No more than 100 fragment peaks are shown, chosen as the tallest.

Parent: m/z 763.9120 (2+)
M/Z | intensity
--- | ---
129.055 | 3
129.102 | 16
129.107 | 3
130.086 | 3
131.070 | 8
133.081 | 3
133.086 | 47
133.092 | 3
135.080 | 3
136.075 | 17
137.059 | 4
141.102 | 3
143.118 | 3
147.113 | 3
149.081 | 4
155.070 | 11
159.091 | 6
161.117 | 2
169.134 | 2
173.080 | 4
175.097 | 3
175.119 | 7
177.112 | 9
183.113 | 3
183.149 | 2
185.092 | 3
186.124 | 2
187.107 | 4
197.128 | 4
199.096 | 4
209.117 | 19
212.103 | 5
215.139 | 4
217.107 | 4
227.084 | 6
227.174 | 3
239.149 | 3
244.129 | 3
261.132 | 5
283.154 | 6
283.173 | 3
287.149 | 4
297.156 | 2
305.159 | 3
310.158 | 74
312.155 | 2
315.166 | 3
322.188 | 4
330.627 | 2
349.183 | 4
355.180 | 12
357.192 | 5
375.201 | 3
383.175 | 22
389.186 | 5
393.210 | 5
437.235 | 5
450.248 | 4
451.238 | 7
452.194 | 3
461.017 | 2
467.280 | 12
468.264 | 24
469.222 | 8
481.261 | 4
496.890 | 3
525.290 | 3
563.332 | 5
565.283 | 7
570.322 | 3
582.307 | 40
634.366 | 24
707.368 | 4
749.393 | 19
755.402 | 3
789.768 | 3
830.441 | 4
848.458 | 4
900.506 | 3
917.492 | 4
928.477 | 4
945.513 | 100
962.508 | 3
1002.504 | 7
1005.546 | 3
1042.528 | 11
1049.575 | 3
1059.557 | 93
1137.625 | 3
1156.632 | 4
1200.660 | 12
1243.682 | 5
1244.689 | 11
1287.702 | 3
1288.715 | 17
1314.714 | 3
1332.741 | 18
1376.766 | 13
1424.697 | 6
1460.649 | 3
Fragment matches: 175.12: y1+ +R, 322.19: y2+ +F, 450.25: y3+ +Q, 563.33: y4+ +L, 634.37: y5+ +A, 749.39: y6+ +D, 375.20: y6++, 848.46: y7+ +V, 945.51: y8+ +P, 1059.56: y9+ +N, 707.37: y10++ +K(+226.08), 468.26: b2+ +LK(+226.08), 582.31: b3+ +N, 305.16: y2-NH3+, 1042.53: y9-NH3+, 451.24: b2-NH3+, 565.28: b3-NH3+, 755.40: precursor-NH3++, 169.13: internal PV-CO, 197.13: internal PV, 212.10: internal NP, 312.16: internal PVD, 469.22: internal K(+226.08)N
Candidate: LK(+226.08)NPVDALQFR [good]
Modified residues: biotinylation on K2
Precursor mass error: +1.3 ppm
Bond coverage: 10 of 10
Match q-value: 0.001
Observed mass: 1525.809 Da
Stretches of unproven order: none

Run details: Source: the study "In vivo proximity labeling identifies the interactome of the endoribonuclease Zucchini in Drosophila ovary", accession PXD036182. The sample was taken from Drosophila melanogaster. Digestion: trypsin. The spectra come from Orbitrap Eclipse, and fragmentation was by HCD.